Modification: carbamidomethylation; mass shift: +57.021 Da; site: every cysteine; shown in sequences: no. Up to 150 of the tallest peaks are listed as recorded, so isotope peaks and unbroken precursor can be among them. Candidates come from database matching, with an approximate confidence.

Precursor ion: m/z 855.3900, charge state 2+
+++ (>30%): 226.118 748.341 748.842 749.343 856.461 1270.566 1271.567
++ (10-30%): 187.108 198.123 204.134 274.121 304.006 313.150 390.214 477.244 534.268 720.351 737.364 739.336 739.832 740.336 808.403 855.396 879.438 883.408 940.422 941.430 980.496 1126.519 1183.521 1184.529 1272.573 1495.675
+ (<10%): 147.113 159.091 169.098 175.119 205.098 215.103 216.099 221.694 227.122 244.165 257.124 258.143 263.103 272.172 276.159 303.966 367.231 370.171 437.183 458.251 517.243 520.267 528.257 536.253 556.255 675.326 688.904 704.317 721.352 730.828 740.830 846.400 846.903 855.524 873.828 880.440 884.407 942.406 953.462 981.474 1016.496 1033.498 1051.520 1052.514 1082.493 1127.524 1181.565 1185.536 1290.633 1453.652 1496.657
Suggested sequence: DVPQSGWGYWGSWGK
ID confidence: secure
PTMs: none; Formula: C81H104N20O22; Calculated mass: 1708.7634 Da; Precursor mass error: +1.2 ppm; Explained intensity: 66%; Bond coverage: 11 of 14; Order not shown by the fragments: D1-V2, P3-Q4, W7-G8
Fragment matches: 147.113 y1, 159.091 immonium W, 187.108 a2, 198.123 internal PQ-CO, 204.134 y2, 215.103 b2, 216.099 internal QS, 226.118 internal PQ, 227.122 internal PQ isotope, 313.150 internal PQS, 370.171 internal PQSG, 390.214 y3, 477.244 y4, 517.243 y5-NH3, 534.268 y5, 556.255 internal PQSGW, 720.351 y6, 721.352 y6 isotope, 739.336 y13-H2O++, 739.832 y13-NH3++, 740.336 y13-NH3++ isotope, 748.341 y13++, 748.842 y13++ isotope, 749.343 y13++ 2nd isotope, 855.396 p++, 883.408 y7, 884.407 y7 isotope, 1126.519 y9, 1127.524 y9 isotope, 1183.521 y10, 1184.529 y10 isotope, 1185.536 y10 2nd isotope, 1270.566 y11, 1271.567 y11 isotope, 1272.573 y11 2nd isotope, 1495.675 y13
Probable second peptide in the scan: LCYVALDFEQEM(+15.99)ATAASSSSLEK (3+), giving 274.121 b2, 437.183 b3, 536.253 b4, 737.364 y7, 808.403 y8, 879.438 y9, 980.496 y10, 1051.520 y11

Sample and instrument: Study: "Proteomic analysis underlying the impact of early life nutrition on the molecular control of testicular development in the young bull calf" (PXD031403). Taxonomy: Bos taurus. Experimental condition: material: testes parenchyma. Proteins were proteolysed with trypsin. Run on Q Exactive, fragmented with HCD.